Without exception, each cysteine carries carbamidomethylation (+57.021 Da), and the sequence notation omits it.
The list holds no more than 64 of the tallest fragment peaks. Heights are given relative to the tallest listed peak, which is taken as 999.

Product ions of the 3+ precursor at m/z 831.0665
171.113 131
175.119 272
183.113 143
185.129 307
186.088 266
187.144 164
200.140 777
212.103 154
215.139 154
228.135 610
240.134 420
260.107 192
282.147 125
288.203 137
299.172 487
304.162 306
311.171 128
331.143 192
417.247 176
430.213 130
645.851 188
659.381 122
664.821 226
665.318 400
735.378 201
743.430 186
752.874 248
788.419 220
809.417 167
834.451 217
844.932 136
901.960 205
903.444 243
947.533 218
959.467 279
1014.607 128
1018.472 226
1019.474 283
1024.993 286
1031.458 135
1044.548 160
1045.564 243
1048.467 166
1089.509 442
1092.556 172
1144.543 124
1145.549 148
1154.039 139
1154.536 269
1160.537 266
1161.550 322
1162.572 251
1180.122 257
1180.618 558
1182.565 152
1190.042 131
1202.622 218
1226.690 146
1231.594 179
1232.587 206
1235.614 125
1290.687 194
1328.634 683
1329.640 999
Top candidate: LAEEMDNAIWANQFDNLANRR (confidence 0.99)
Theoretical neutral mass: 2490.1710 Da; Precursor mass error: +2.7 ppm; Explained intensity: 18%; Neutral mass: 2490.178 Da; Order not shown by the fragments: L1-A2, W10-D15, N16-R20
Fragment assignments:
* 1089.509 = y(18)++
* 185.129 = b(2)
* 1024.993 = y(17)++
* 959.467 = y(16)++
* 175.119 = y(1)
* 1154.536 = y(19)++ isotope
* 752.874 = y(12)++
* 901.960 = y(15)++
* 743.430 = y(6)
* 809.417 = y(13)++
* 1154.039 = y(19)++
* 844.932 = y(14)++
Probably co-isolated: LGNSPM(ox)VLVVEAFNR [z=2] - b(2) 171.113, y(6) 735.378, y(7) 834.451, y(8) 947.533, y(11) 1290.687

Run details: Cell pellets lysed in SDT buffer with bead beating and heating; FASP tryptic digestion; nanoLC on 50 cm PepMap C18 column, 260 min gradient, Q Exactive Plus Orbitrap; 13C/12C of peptides by Calis-p. Experimental condition: organism: cyanobacterial consortium (Candidatus Phormidium alkaliphilum with heterotrophic bacteria); material: cell pellet; treatment: 13C-bicarbonate (2% 13C); setting: stirred photobioreactor, 16:8 h light:dark. The peptides come from proteins digested with trypsin. These are HCD spectra.